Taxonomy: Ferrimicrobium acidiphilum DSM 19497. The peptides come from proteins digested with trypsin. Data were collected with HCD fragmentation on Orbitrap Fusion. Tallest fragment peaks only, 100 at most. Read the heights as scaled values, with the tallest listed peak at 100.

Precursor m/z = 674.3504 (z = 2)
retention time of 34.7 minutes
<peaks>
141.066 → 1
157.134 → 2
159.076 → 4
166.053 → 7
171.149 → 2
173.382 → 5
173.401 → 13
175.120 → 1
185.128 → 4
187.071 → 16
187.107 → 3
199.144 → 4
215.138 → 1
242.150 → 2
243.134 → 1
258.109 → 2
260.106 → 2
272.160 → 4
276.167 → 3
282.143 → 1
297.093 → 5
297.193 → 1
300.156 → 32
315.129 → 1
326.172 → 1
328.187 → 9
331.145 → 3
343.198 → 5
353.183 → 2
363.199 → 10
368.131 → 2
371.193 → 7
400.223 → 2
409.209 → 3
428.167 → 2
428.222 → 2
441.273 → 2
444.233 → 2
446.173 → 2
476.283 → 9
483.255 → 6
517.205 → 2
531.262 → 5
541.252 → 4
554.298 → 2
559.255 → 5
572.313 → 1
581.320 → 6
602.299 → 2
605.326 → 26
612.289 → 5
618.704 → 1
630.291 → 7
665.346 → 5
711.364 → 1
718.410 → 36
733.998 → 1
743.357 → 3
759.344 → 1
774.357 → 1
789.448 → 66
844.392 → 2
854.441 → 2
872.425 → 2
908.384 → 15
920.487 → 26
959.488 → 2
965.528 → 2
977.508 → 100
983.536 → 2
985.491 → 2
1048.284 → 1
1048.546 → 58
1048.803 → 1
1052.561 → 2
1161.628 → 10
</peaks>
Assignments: 175.120 = y1 | 276.167 = y2 | 363.199 = y3 | 476.283 = y4 | 605.326 = y5 | 718.410 = y6 | 789.448 = y7 | 920.487 = y8 | 977.508 = y9 | 1048.546 = y10 | 1161.628 = y11 | 581.320 = y11^2+ | 187.071 = b2 | 300.156 = b3 | 371.193 = b4 | 559.255 = b6 | 630.291 = b7 | 872.425 = b9 | 572.313 = y11-H2O^2+ | 282.143 = b3-H2O | 353.183 = b4-H2O | 159.076 = a2 | 272.160 = a3 | 343.198 = a4 | 531.262 = a6 | 602.299 = a7 | 665.346 = p-H2O^2+ | 157.134 = internal-LA-CO | 185.128 = internal-LA | 215.138 = internal-EL-CO | 242.150 = internal-LAG | 243.134 = internal-EL | 260.106 = internal-AGM | 331.145 = internal-AGMA
Possible peptides:
* GELAGMAIELSTR	99%
Calculated monoisotopic mass: 1346.6864 Da
Precursor error: -0.1 ppm
Share of listed intensity explained: 78%
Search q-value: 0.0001
Neutral mass: 1346.686 Da
Order not fixed by the main ion series: G1-E2